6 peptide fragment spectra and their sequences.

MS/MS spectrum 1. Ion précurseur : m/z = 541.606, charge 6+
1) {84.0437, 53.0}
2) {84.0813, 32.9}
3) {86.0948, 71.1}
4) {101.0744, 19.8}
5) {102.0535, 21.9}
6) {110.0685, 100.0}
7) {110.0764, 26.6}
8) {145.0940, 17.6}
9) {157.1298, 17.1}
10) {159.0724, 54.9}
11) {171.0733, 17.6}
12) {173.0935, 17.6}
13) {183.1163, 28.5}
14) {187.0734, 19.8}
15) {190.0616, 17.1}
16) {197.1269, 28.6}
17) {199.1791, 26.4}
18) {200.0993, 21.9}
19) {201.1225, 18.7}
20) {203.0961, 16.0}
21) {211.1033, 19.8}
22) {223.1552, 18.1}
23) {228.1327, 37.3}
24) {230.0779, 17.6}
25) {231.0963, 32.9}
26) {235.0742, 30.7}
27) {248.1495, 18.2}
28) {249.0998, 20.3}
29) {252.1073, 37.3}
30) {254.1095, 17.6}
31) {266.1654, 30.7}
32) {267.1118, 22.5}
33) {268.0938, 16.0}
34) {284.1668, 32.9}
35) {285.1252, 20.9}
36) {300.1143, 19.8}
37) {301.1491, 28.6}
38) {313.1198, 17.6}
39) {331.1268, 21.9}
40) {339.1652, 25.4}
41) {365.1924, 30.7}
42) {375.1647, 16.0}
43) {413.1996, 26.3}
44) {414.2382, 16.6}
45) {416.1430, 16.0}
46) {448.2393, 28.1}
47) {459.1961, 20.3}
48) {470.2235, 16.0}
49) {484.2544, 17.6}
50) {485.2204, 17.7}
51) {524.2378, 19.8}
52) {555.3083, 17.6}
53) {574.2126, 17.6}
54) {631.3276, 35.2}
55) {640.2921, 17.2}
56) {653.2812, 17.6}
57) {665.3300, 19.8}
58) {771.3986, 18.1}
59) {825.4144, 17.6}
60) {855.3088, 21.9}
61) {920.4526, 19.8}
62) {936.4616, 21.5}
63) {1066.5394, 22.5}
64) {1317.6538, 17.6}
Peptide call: DANDTGSTEVQVALLTAQINHLQGHFAEHK (90%)
Peak annotations:
1) {84.0437, 53.0} (imm. E-H2O)
2) {84.0813, 32.9} (imm. K-NH3)
3) {86.0948, 71.1} (imm. L/I)
4) {101.0744, 19.8} (?)
5) {102.0535, 21.9} (?)
6) {110.0685, 100.0} (imm. H)
7) {110.0764, 26.6} (?)
8) {145.0940, 17.6} (?)
9) {157.1298, 17.1} (?)
10) {159.0724, 54.9} (?)
11) {171.0733, 17.6} (?)
12) {173.0935, 17.6} (?)
13) {183.1163, 28.5} (?)
14) {187.0734, 19.8} (b2)
15) {190.0616, 17.1} (?)
16) {197.1269, 28.6} (?)
17) {199.1791, 26.4} (?)
18) {200.0993, 21.9} (?)
19) {201.1225, 18.7} (?)
20) {203.0961, 16.0} (?)
21) {211.1033, 19.8} (?)
22) {223.1552, 18.1} (?)
23) {228.1327, 37.3} (?)
24) {230.0779, 17.6} (?)
25) {231.0963, 32.9} (?)
26) {235.0742, 30.7} (?)
27) {248.1495, 18.2} (?)
28) {249.0998, 20.3} (?)
29) {252.1073, 37.3} (?)
30) {254.1095, 17.6} (?)
31) {266.1654, 30.7} (?)
32) {267.1118, 22.5} (?)
33) {268.0938, 16.0} (?)
34) {284.1668, 32.9} (y2)
35) {285.1252, 20.9} (?)
36) {300.1143, 19.8} (?)
37) {301.1491, 28.6} (?)
38) {313.1198, 17.6} (?)
39) {331.1268, 21.9} (internal-NDT)
40) {339.1652, 25.4} (?)
41) {365.1924, 30.7} (internal-INH)
42) {375.1647, 16.0} (?)
43) {413.1996, 26.3} (y7^2)
44) {414.2382, 16.6} (internal-LTAQ)
45) {416.1430, 16.0} (b4)
46) {448.2393, 28.1} (?)
47) {459.1961, 20.3} (?)
48) {470.2235, 16.0} (?)
49) {484.2544, 17.6} (y4)
50) {485.2204, 17.7} (internal-HFAE)
51) {524.2378, 19.8} (?)
52) {555.3083, 17.6} (?)
53) {574.2126, 17.6} (b6)
54) {631.3276, 35.2} (y5)
55) {640.2921, 17.2} (?)
56) {653.2812, 17.6} (?)
57) {665.3300, 19.8} (?)
58) {771.3986, 18.1} (y13-NH3^2)
59) {825.4144, 17.6} (y7)
60) {855.3088, 21.9} (?)
61) {920.4526, 19.8} (?)
62) {936.4616, 21.5} (?)
63) {1066.5394, 22.5} (y9)
64) {1317.6538, 17.6} (y11)

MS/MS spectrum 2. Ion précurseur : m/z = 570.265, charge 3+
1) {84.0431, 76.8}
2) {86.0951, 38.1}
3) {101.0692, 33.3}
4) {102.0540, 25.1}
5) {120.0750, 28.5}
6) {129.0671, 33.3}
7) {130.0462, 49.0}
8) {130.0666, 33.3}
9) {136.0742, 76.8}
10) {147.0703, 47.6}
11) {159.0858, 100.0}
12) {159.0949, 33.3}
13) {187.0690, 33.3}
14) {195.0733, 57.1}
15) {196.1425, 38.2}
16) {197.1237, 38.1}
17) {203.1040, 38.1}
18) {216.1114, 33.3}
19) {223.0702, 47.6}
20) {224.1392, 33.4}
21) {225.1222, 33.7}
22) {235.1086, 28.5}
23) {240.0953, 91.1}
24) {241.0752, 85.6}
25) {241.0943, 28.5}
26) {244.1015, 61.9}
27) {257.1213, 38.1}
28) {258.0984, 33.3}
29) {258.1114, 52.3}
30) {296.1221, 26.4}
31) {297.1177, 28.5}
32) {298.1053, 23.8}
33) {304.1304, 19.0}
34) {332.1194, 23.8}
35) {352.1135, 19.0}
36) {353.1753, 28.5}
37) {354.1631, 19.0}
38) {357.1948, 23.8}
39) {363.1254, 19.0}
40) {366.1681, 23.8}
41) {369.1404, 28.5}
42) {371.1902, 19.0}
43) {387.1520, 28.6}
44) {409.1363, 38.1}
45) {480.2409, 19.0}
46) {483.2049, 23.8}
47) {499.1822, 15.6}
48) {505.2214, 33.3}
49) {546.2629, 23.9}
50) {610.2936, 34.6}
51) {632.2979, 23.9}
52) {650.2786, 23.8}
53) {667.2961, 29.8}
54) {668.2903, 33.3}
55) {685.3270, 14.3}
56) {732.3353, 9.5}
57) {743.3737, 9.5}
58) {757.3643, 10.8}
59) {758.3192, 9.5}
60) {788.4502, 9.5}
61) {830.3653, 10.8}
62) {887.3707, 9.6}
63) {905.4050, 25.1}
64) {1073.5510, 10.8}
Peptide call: QLEEQGYGWLTEQQ (90%)
Peak annotations:
1) {84.0431, 76.8} (imm. E-H2O)
2) {86.0951, 38.1} (imm. L/I)
3) {101.0692, 33.3} (a1)
4) {102.0540, 25.1} (imm. E)
5) {120.0750, 28.5} (?)
6) {129.0671, 33.3} (y1-H2O)
7) {130.0462, 49.0} (?)
8) {130.0666, 33.3} (?)
9) {136.0742, 76.8} (imm. Y)
10) {147.0703, 47.6} (?)
11) {159.0858, 100.0} (?)
12) {159.0949, 33.3} (?)
13) {187.0690, 33.3} (?)
14) {195.0733, 57.1} (?)
15) {196.1425, 38.2} (?)
16) {197.1237, 38.1} (?)
17) {203.1040, 38.1} (?)
18) {216.1114, 33.3} (?)
19) {223.0702, 47.6} (?)
20) {224.1392, 33.4} (b2-H2O)
21) {225.1222, 33.7} (b2-NH3)
22) {235.1086, 28.5} (?)
23) {240.0953, 91.1} (?)
24) {241.0752, 85.6} (?)
25) {241.0943, 28.5} (?)
26) {244.1015, 61.9} (?)
27) {257.1213, 38.1} (?)
28) {258.0984, 33.3} (?)
29) {258.1114, 52.3} (y2-NH3)
30) {296.1221, 26.4} (?)
31) {297.1177, 28.5} (?)
32) {298.1053, 23.8} (?)
33) {304.1304, 19.0} (?)
34) {332.1194, 23.8} (?)
35) {352.1135, 19.0} (?)
36) {353.1753, 28.5} (b3-H2O)
37) {354.1631, 19.0} (b3-NH3)
38) {357.1948, 23.8} (internal-GWL)
39) {363.1254, 19.0} (?)
40) {366.1681, 23.8} (?)
41) {369.1404, 28.5} (?)
42) {371.1902, 19.0} (b3)
43) {387.1520, 28.6} (y3-NH3)
44) {409.1363, 38.1} (?)
45) {480.2409, 19.0} (?)
46) {483.2049, 23.8} (b4-NH3)
47) {499.1822, 15.6} (?)
48) {505.2214, 33.3} (y4)
49) {546.2629, 23.9} (?)
50) {610.2936, 34.6} (b5-H2O)
51) {632.2979, 23.9} (?)
52) {650.2786, 23.8} (?)
53) {667.2961, 29.8} (b6-H2O)
54) {668.2903, 33.3} (b6-NH3)
55) {685.3270, 14.3} (b6)
56) {732.3353, 9.5} (?)
57) {743.3737, 9.5} (?)
58) {757.3643, 10.8} (?)
59) {758.3192, 9.5} (?)
60) {788.4502, 9.5} (?)
61) {830.3653, 10.8} (b7-H2O)
62) {887.3707, 9.6} (?)
63) {905.4050, 25.1} (b8)
64) {1073.5510, 10.8} (?)

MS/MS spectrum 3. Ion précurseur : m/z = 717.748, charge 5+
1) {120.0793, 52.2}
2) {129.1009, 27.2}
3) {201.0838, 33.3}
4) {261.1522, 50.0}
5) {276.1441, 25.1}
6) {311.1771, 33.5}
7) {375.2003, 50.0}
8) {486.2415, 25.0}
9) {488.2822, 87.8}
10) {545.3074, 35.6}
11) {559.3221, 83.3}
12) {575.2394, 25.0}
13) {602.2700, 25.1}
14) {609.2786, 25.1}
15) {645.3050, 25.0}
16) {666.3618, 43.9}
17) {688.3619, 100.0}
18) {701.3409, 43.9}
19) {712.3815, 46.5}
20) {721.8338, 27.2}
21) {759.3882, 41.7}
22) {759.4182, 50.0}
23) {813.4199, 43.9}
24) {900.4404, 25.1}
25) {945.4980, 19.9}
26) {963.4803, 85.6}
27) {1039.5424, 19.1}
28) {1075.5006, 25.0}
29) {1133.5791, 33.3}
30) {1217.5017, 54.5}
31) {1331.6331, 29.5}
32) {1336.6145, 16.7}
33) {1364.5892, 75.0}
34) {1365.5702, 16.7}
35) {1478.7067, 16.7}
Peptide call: KPVNSWTC[+57.0215]EDFLAVDESFQPTAVGFAEALNNK (90%)
Peak annotations:
1) {120.0793, 52.2} (imm. F)
2) {129.1009, 27.2} (y1-H2O)
3) {201.0838, 33.3} (?)
4) {261.1522, 50.0} (y2)
5) {276.1441, 25.1} (?)
6) {311.1771, 33.5} (?)
7) {375.2003, 50.0} (y3)
8) {486.2415, 25.0} (?)
9) {488.2822, 87.8} (y4)
10) {545.3074, 35.6} (?)
11) {559.3221, 83.3} (y5)
12) {575.2394, 25.0} (?)
13) {602.2700, 25.1} (?)
14) {609.2786, 25.1} (?)
15) {645.3050, 25.0} (?)
16) {666.3618, 43.9} (y13^2)
17) {688.3619, 100.0} (y6)
18) {701.3409, 43.9} (?)
19) {712.3815, 46.5} (b6)
20) {721.8338, 27.2} (?)
21) {759.3882, 41.7} (y7)
22) {759.4182, 50.0} (?)
23) {813.4199, 43.9} (b7)
24) {900.4404, 25.1} (?)
25) {945.4980, 19.9} (?)
26) {963.4803, 85.6} (y9)
27) {1039.5424, 19.1} (?)
28) {1075.5006, 25.0} (?)
29) {1133.5791, 33.3} (y11)
30) {1217.5017, 54.5} (b10)
31) {1331.6331, 29.5} (b24-NH3^2)
32) {1336.6145, 16.7} (?)
33) {1364.5892, 75.0} (b11)
34) {1365.5702, 16.7} (?)
35) {1478.7067, 16.7} (?)

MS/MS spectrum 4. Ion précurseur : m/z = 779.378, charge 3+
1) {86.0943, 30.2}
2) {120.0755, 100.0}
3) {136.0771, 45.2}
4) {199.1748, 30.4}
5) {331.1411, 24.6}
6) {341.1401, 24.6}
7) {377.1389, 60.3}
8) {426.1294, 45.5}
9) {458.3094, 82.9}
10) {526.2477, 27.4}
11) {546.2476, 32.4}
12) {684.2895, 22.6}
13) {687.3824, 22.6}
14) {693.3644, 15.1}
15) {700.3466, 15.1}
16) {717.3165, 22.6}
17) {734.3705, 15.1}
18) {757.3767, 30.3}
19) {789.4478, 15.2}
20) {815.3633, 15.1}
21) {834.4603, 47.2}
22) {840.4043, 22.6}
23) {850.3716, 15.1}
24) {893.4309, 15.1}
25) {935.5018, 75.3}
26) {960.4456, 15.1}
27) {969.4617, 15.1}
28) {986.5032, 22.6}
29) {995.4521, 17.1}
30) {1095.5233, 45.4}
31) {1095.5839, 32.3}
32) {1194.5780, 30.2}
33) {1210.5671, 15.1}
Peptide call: LLM[+15.9949]ASDAGYGFVC[+57.0215]TFNDLVAR (90%)
Peak annotations:
1) {86.0943, 30.2} (imm. L/I)
2) {120.0755, 100.0} (?)
3) {136.0771, 45.2} (imm. Y)
4) {199.1748, 30.4} (?)
5) {331.1411, 24.6} (?)
6) {341.1401, 24.6} (?)
7) {377.1389, 60.3} (?)
8) {426.1294, 45.5} (?)
9) {458.3094, 82.9} (y4)
10) {526.2477, 27.4} (?)
11) {546.2476, 32.4} (?)
12) {684.2895, 22.6} (?)
13) {687.3824, 22.6} (y6)
14) {693.3644, 15.1} (?)
15) {700.3466, 15.1} (b7-H2O)
16) {717.3165, 22.6} (?)
17) {734.3705, 15.1} (?)
18) {757.3767, 30.3} (?)
19) {789.4478, 15.2} (?)
20) {815.3633, 15.1} (?)
21) {834.4603, 47.2} (y7)
22) {840.4043, 22.6} (?)
23) {850.3716, 15.1} (?)
24) {893.4309, 15.1} (?)
25) {935.5018, 75.3} (y8)
26) {960.4456, 15.1} (?)
27) {969.4617, 15.1} (?)
28) {986.5032, 22.6} (?)
29) {995.4521, 17.1} (b10)
30) {1095.5233, 45.4} (y9)
31) {1095.5839, 32.3} (?)
32) {1194.5780, 30.2} (y10)
33) {1210.5671, 15.1} (?)

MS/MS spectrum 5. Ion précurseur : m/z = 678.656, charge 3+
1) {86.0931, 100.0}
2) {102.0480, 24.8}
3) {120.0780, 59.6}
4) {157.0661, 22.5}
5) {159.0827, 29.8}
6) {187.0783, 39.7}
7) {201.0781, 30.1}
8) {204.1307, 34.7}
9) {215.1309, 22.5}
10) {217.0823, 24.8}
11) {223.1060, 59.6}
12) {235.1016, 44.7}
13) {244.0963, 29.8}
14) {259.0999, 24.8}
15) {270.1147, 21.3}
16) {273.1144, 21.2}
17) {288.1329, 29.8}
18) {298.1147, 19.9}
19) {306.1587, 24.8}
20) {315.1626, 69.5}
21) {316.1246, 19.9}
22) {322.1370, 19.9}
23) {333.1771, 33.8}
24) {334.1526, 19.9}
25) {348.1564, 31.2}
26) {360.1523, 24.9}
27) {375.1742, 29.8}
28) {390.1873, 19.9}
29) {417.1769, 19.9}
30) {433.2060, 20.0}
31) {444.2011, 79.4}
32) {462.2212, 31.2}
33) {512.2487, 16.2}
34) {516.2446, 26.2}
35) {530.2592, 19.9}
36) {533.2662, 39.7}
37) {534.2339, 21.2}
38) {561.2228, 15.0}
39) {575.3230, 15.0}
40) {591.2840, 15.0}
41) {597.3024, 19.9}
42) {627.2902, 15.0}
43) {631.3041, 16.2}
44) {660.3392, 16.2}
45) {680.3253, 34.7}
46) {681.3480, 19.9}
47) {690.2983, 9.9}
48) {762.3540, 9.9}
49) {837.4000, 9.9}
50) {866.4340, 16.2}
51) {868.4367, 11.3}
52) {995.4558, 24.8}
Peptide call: GEISYAASFIEWFAEEGK (90%)
Peak annotations:
1) {86.0931, 100.0} (?)
2) {102.0480, 24.8} (?)
3) {120.0780, 59.6} (imm. F)
4) {157.0661, 22.5} (?)
5) {159.0827, 29.8} (?)
6) {187.0783, 39.7} (?)
7) {201.0781, 30.1} (?)
8) {204.1307, 34.7} (y2)
9) {215.1309, 22.5} (?)
10) {217.0823, 24.8} (?)
11) {223.1060, 59.6} (?)
12) {235.1016, 44.7} (?)
13) {244.0963, 29.8} (?)
14) {259.0999, 24.8} (?)
15) {270.1147, 21.3} (?)
16) {273.1144, 21.2} (?)
17) {288.1329, 29.8} (?)
18) {298.1147, 19.9} (?)
19) {306.1587, 24.8} (?)
20) {315.1626, 69.5} (y3-H2O)
21) {316.1246, 19.9} (?)
22) {322.1370, 19.9} (?)
23) {333.1771, 33.8} (y3)
24) {334.1526, 19.9} (?)
25) {348.1564, 31.2} (internal-FAE)
26) {360.1523, 24.9} (?)
27) {375.1742, 29.8} (?)
28) {390.1873, 19.9} (?)
29) {417.1769, 19.9} (?)
30) {433.2060, 20.0} (?)
31) {444.2011, 79.4} (y4-H2O)
32) {462.2212, 31.2} (y4)
33) {512.2487, 16.2} (?)
34) {516.2446, 26.2} (?)
35) {530.2592, 19.9} (?)
36) {533.2662, 39.7} (y5)
37) {534.2339, 21.2} (internal-EWFA)
38) {561.2228, 15.0} (?)
39) {575.3230, 15.0} (?)
40) {591.2840, 15.0} (?)
41) {597.3024, 19.9} (?)
42) {627.2902, 15.0} (?)
43) {631.3041, 16.2} (?)
44) {660.3392, 16.2} (?)
45) {680.3253, 34.7} (y6)
46) {681.3480, 19.9} (?)
47) {690.2983, 9.9} (?)
48) {762.3540, 9.9} (?)
49) {837.4000, 9.9} (?)
50) {866.4340, 16.2} (?)
51) {868.4367, 11.3} (?)
52) {995.4558, 24.8} (y8)

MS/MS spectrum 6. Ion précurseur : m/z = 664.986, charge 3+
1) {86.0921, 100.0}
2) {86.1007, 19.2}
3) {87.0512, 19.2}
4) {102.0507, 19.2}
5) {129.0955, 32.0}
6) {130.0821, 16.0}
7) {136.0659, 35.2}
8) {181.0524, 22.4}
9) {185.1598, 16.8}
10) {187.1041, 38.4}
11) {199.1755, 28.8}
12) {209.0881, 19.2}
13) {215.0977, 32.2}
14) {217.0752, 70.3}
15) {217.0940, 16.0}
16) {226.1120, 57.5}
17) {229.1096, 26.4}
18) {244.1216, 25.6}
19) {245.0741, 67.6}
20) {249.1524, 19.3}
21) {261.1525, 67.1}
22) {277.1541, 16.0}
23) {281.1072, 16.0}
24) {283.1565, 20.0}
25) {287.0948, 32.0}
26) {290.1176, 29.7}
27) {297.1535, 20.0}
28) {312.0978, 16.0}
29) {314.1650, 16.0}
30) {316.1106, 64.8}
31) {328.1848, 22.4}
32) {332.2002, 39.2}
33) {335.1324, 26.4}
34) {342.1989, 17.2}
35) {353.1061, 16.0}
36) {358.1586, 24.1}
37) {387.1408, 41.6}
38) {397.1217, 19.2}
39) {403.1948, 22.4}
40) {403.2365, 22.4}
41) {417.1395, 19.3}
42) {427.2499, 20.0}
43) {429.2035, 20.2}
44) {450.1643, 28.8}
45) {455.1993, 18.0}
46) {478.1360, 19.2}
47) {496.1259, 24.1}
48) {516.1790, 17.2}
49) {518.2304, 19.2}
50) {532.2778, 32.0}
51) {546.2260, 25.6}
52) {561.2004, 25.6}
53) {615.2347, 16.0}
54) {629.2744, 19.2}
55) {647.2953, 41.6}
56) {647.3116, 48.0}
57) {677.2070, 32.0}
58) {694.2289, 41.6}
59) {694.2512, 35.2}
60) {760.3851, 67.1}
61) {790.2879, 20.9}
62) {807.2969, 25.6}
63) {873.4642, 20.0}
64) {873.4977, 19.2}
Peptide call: DEDGNYLVDVILDEAANK (90%)
Peak annotations:
1) {86.0921, 100.0} (?)
2) {86.1007, 19.2} (?)
3) {87.0512, 19.2} (?)
4) {102.0507, 19.2} (?)
5) {129.0955, 32.0} (?)
6) {130.0821, 16.0} (?)
7) {136.0659, 35.2} (?)
8) {181.0524, 22.4} (?)
9) {185.1598, 16.8} (?)
10) {187.1041, 38.4} (?)
11) {199.1755, 28.8} (?)
12) {209.0881, 19.2} (?)
13) {215.0977, 32.2} (?)
14) {217.0752, 70.3} (?)
15) {217.0940, 16.0} (?)
16) {226.1120, 57.5} (?)
17) {229.1096, 26.4} (?)
18) {244.1216, 25.6} (?)
19) {245.0741, 67.6} (b2)
20) {249.1524, 19.3} (?)
21) {261.1525, 67.1} (y2)
22) {277.1541, 16.0} (?)
23) {281.1072, 16.0} (?)
24) {283.1565, 20.0} (?)
25) {287.0948, 32.0} (internal-DGN)
26) {290.1176, 29.7} (?)
27) {297.1535, 20.0} (?)
28) {312.0978, 16.0} (?)
29) {314.1650, 16.0} (?)
30) {316.1106, 64.8} (internal-DEA)
31) {328.1848, 22.4} (internal-LVD)
32) {332.2002, 39.2} (?)
33) {335.1324, 26.4} (internal-GNY)
34) {342.1989, 17.2} (internal-ILD)
35) {353.1061, 16.0} (?)
36) {358.1586, 24.1} (internal-LDE)
37) {387.1408, 41.6} (?)
38) {397.1217, 19.2} (?)
39) {403.1948, 22.4} (?)
40) {403.2365, 22.4} (y4)
41) {417.1395, 19.3} (?)
42) {427.2499, 20.0} (internal-LVDV)
43) {429.2035, 20.2} (?)
44) {450.1643, 28.8} (?)
45) {455.1993, 18.0} (?)
46) {478.1360, 19.2} (?)
47) {496.1259, 24.1} (?)
48) {516.1790, 17.2} (?)
49) {518.2304, 19.2} (?)
50) {532.2778, 32.0} (y5)
51) {546.2260, 25.6} (?)
52) {561.2004, 25.6} (?)
53) {615.2347, 16.0} (?)
54) {629.2744, 19.2} (?)
55) {647.2953, 41.6} (y6)
56) {647.3116, 48.0} (?)
57) {677.2070, 32.0} (b6-NH3)
58) {694.2289, 41.6} (b6)
59) {694.2512, 35.2} (?)
60) {760.3851, 67.1} (y7)
61) {790.2879, 20.9} (b7-NH3)
62) {807.2969, 25.6} (?)
63) {873.4642, 20.0} (y8)
64) {873.4977, 19.2} (?)

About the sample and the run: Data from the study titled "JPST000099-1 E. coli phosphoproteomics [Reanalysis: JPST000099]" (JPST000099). Species sampled: Escherichia coli. Protease used: trypsin. Instrument: TripleTOF 5600.